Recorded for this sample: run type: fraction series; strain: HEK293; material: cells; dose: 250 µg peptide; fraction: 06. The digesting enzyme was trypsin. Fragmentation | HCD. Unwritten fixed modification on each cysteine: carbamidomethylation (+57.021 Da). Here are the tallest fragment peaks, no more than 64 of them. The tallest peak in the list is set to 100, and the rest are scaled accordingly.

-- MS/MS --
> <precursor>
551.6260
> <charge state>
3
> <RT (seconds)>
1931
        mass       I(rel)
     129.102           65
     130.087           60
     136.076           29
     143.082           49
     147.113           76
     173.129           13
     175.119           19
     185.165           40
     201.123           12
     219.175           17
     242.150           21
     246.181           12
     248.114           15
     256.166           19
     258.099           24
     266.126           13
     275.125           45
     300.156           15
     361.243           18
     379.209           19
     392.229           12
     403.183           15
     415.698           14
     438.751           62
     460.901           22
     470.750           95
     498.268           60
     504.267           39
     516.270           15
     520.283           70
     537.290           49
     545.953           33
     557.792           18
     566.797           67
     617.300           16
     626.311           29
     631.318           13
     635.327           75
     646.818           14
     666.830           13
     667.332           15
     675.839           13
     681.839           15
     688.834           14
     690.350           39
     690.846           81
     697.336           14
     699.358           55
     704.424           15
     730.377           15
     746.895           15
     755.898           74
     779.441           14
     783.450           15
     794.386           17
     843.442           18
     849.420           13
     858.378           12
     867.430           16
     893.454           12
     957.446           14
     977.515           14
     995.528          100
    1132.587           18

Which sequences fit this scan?
[Carbamyl]-VIQHHPDRHETLK [almost certain, 99%]

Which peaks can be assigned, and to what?
147.113 is y1 | 361.243 is y3 | 783.450 is y6 | 392.229 is y6++ | 995.528 is y8 | 498.268 is y8++ | 1132.587 is y9 | 566.797 is y9++ | 635.327 is y10++ | 699.358 is y11++ | 755.898 is y12++ | 504.267 is y12+++ | 143.082 is b1 | 256.166 is b2 | 646.818 is b10++ | 697.336 is b11++ | 129.102 is y1-H2O | 130.087 is y1-NH3 | 977.515 is y8-H2O | 557.792 is y9-H2O++ | 690.350 is y11-H2O++ | 690.846 is y11-NH3++ | 746.895 is y12-H2O++ | 688.834 is b11-NH3++ | 545.953 is precursor-NH3+++ | 242.150 is internal IQ | 266.126 is internal QH | 275.125 is internal HH | 379.209 is internal IQH | 403.183 is internal QHH | 516.270 is internal IQHH